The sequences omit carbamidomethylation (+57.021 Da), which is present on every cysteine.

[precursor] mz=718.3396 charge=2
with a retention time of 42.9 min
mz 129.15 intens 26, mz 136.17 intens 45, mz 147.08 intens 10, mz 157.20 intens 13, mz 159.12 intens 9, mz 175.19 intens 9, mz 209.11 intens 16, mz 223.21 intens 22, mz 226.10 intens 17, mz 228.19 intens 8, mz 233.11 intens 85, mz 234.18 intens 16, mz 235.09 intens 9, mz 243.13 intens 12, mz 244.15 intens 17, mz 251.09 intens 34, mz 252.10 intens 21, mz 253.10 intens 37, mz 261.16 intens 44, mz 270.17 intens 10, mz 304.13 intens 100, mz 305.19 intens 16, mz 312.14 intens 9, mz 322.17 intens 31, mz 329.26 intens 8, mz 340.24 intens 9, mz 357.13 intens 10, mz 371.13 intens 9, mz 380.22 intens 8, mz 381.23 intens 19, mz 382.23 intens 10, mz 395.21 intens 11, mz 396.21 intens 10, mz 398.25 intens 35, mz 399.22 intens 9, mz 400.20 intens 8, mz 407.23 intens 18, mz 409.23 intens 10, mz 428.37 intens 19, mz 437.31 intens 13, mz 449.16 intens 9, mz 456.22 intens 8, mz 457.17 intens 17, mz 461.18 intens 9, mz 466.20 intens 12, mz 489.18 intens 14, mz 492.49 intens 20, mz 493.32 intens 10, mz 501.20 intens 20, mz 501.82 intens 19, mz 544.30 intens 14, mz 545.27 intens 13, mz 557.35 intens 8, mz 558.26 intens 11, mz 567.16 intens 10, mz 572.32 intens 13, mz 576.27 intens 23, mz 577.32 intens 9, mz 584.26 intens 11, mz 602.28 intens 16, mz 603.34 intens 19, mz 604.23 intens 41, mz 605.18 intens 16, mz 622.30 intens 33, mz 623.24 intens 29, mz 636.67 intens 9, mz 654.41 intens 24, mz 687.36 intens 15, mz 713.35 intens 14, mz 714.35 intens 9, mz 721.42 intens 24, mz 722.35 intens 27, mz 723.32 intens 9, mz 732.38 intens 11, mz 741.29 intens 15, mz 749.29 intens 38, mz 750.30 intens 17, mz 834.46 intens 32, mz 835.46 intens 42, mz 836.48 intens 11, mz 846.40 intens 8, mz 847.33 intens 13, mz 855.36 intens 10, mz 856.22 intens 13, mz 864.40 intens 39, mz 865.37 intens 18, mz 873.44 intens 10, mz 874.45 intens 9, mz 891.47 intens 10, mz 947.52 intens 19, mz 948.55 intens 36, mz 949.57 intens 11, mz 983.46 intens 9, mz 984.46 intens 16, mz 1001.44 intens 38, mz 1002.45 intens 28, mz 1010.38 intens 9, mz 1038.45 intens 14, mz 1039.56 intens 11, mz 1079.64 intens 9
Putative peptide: YSAIHDFGFHNK [99%]
Theoretical neutral mass: 1434.6680 Da
Explained intensity: 46%
From protein: Annexin A10 (ANXA10, Q9UJ72)
Protein's organism: Homo sapiens
Precursor neutral mass: 1434.665 Da
Cleavage: one end was not made by the enzyme
Order taken from the database: Y1-S2
What each peak is: 129.15 y1-H2O | 147.08 y1 | 223.21 a2 | 233.11 b2-H2O | 243.13 y2-H2O | 244.15 y2-NH3 | 251.09 b2 | 261.16 y2 | 304.13 b3-H2O | 322.17 b3 | 380.22 y3-H2O | 381.23 y3-NH3 | 398.25 y3 | 399.22 y3 iso1 | 407.23 a4 | 544.30 a5 | 545.27 y4 | 572.32 b5 | 602.28 y5 | 687.36 b6 | 732.38 y6-NH3 | 749.29 y6 | 750.30 y6 iso1 | 834.46 b7 | 846.40 y7-H2O | 847.33 y7-NH3 | 864.40 y7 | 865.37 y7 iso1 | 873.44 b8-H2O | 891.47 b8 | 983.46 y8-H2O | 984.46 y8-NH3 | 1001.44 y8 | 1002.45 y8 iso1 | 1038.45 b9 | 1039.56 b9 iso1

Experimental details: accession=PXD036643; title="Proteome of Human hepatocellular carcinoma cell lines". The biological source of the sample is Homo sapiens. The sample: run type: fraction series; strain: HCCLM3; material: cultured cells; health: hepatocellular carcinoma; medium: DMEM with 10% fetal bovine serum; extract: whole-cell lysate tryptic peptides, high-pH reversed-phase fractionated; fraction: 6. Proteins were digested with trypsin. MS instrument: Q Exactive HF | fragmentation: HCD. Fragment masses are of low resolution, good to about 0.5 m/z.